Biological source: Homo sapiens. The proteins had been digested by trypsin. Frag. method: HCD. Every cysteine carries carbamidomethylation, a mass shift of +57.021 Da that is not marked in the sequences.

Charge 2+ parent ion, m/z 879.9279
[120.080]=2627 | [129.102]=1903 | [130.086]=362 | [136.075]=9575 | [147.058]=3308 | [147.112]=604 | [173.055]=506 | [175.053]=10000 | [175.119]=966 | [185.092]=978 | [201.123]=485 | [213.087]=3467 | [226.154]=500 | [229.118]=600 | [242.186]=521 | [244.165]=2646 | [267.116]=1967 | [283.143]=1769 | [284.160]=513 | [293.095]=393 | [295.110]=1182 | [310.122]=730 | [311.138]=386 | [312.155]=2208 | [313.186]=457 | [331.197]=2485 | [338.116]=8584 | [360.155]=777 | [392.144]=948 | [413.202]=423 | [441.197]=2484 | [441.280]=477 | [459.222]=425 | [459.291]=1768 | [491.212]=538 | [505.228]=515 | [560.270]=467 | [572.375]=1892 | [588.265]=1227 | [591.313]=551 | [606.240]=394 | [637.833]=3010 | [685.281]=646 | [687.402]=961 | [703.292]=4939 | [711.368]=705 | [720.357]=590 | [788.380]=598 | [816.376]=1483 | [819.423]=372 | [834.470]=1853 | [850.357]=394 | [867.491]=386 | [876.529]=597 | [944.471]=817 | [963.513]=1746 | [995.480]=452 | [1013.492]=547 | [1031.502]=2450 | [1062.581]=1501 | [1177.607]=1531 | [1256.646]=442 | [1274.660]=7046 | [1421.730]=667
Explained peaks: 120.080 imm. F, 129.102 y1-H2O, 130.086 y1-NH3, 136.075 imm. Y, 147.058 a1, 147.112 y1, 175.053 b1, 185.092 int. SP, 201.123 int. VE-CO, 213.087 int. PD, 226.154 y2-H2O, 229.118 int. VE, 242.186 int. IK, 244.165 y2, 283.143 int. YF-CO, 310.122 a2, 311.138 int. YF, 312.155 int. PDV, 313.186 y3-H2O, 331.197 y3, 338.116 b2, 360.155 int. FPD, 392.144 int. EFD, 441.197 int. PDVE, 441.280 y4-H2O, 459.222 int. FPDV, 459.291 y4, 491.212 int. DVEF, 505.228 int. EFDI, 572.375 y5, 588.265 int. PDVEF, 637.833 y11(2+), 687.402 y6, 703.292 int. PDVEFD, 711.368 y12(2+), 834.470 y7, 963.513 y8, 1062.581 y9, 1177.607 y10, 1256.646 y11-H2O, 1274.660 y11, 1421.730 y12
Peptide matches:
#1 [Carbamyl]-MYFPDVEFDIKSPK (confidence 99%)
Molecular formula: C82H119N17O24S; Calculated monoisotopic mass: 1757.8335 Da; Matched intensity: 84%; Protein: Neuroblast differentiation-associated protein AHNAK (AHNAK, Q09666); Location: 5088-5101; Taxon: Homo sapiens; Observed mass: 1757.841 Da